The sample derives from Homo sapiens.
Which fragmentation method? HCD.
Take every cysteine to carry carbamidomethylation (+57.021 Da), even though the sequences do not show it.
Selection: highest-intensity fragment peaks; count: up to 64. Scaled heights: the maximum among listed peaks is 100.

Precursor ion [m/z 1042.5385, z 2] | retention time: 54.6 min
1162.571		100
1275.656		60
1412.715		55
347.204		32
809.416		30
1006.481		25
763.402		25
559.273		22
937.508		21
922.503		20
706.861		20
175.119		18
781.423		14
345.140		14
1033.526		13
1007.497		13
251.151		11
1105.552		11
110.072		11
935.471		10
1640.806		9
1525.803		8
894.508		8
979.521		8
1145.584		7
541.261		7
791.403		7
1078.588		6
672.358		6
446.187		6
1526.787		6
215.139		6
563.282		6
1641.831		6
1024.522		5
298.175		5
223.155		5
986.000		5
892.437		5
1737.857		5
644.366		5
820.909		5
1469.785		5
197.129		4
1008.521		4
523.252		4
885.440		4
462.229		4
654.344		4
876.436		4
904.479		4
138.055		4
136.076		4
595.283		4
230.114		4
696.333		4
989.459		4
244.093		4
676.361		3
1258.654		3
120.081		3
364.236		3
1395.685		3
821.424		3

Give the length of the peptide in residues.
Its length is 19 residues.

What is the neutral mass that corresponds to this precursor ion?
It comes to 2083.062 Da, via (m/z − 1.00728) × 2.

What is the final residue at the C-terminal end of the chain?
That is arginine (R).

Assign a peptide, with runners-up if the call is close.
#1 LTTQDIHLGVNESLTDTAR [99%]

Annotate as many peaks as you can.
110.072 = imm. H; 175.119 = y1; 197.129 = b2-H2O; 215.139 = b2; 223.155 = int(IH-CO); 230.114 = int(TQ); 244.093 = int(QD); 251.151 = int(IH); 298.175 = b3-H2O; 345.140 = int(TQD); 347.204 = y3; 364.236 = int(IHL); 446.187 = int(TTQD); 462.229 = y4; 541.261 = b5-H2O; 559.273 = b5; 563.282 = y5; 644.366 = a6; 654.344 = b6-H2O; 672.358 = b6; 676.361 = y6; 706.861 = y13^2; 763.402 = y7; 781.423 = a7; 791.403 = b7-H2O; 809.416 = b7; 820.909 = y15^2; 876.436 = y16-NH3^2; 892.437 = y8; 894.508 = a8; 904.479 = b8-H2O; 922.503 = b8; 935.471 = y17^2; 979.521 = b9; 986.000 = y18^2; 989.459 = y9-NH3; 1006.481 = y9; 1033.526 = precursor-H2O^2; 1078.588 = b10; 1105.552 = y10; 1162.571 = y11; 1275.656 = y12; 1395.685 = y13-NH3; 1412.715 = y13; 1525.803 = y14; 1737.857 = b16

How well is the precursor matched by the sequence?
By calculation the m/z is 1042.5346, which means an error of +3.8 ppm.